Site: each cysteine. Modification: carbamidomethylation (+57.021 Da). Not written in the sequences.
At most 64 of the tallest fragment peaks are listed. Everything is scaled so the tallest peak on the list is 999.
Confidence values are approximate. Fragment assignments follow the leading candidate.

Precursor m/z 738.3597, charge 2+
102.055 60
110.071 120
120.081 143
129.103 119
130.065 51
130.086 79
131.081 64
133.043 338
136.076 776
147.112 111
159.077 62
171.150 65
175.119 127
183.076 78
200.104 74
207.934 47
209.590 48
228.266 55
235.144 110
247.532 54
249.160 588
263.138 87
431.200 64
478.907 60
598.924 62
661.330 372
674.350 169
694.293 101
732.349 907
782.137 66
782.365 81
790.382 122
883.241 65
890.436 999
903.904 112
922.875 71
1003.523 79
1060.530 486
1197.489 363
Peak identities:
| m/z | ion |
|---|---|
| 102.055 | E immonium |
| 129.103 | y1-H2O |
| 130.086 | y1-NH3 |
| 131.081 | a2 |
| 133.043 | C(cam) immonium |
| 147.112 | y1 |
| 159.077 | b2 |
| 661.330 | y6 |
| 890.436 | y9 |
| 1003.523 | y10 |
| 1060.530 | y11 |
Assignment: ASEGAGISAAPSCVAK (90%)
Modified residues: only the fixed ones
Molecular formula: C60H102N18O23S
Precursor error: -2.5 ppm
Share of listed intensity explained: 37%
Bond coverage: 6 of 15
Protein's organism: Trypanosoma brucei
Order not shown by the fragments: A1-S2, E3-A5, S8-A10, P11-A15

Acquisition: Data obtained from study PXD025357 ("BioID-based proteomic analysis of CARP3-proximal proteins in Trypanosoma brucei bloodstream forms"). The sample was taken from Trypanosoma brucei. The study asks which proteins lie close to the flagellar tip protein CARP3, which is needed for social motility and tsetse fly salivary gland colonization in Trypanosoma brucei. Sample details: material: cells; time: bloodstream form. Proteins were digested with trypsin. The mass spectrometer was Q Exactive. The software merged each recognised isotope cluster into one peak at charge 1.